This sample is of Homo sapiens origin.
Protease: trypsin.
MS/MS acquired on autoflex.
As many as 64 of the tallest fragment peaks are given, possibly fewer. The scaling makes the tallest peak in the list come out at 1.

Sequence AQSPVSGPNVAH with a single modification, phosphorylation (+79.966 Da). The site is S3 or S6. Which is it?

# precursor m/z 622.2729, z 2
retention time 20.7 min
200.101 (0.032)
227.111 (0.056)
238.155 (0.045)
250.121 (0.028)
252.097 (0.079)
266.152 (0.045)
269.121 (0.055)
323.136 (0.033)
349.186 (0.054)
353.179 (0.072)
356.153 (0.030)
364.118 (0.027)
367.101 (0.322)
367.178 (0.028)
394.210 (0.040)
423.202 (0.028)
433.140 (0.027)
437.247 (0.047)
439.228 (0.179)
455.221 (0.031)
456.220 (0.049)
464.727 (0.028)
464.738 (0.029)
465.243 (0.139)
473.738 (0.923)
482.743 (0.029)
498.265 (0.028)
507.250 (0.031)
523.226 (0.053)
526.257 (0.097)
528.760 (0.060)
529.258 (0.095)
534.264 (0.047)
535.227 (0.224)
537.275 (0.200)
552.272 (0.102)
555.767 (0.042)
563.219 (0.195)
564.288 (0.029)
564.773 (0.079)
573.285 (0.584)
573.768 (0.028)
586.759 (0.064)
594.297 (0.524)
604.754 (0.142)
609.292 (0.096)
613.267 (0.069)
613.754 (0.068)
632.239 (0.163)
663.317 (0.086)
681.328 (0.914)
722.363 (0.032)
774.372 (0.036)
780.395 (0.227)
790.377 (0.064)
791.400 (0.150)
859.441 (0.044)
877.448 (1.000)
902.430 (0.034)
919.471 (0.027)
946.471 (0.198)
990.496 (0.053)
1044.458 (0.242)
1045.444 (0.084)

The modified site is S3, giving AQS[Phospho]PVSGPNVAH. A modification at S3 accounts for b(3) at 367.101, y(7) at 681.328 and y(9) at 877.448, whereas one at S6 does not.

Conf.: very high
Ions assigned:
200.101  b(2)
227.111  y(2)
269.121  b(3)-H3PO4
356.153  int SGPN
367.101  b(3)
439.228  y(9)++
465.243  b(5)-H3PO4
473.738  y(10)-H3PO4++
535.227  a(5)
537.275  y(5)
552.272  b(6)-H3PO4
563.219  b(5)
573.285  prec-H3PO4++
586.759  y(11)++
594.297  y(6)
609.292  b(7)-H3PO4
613.267  prec-H2O++
632.239  b(6)-H2O
663.317  y(7)-H2O
681.328  y(7)
780.395  y(8)
859.441  y(9)-H2O
877.448  y(9)
946.471  y(10)-H3PO4
990.496  b(11)-H3PO4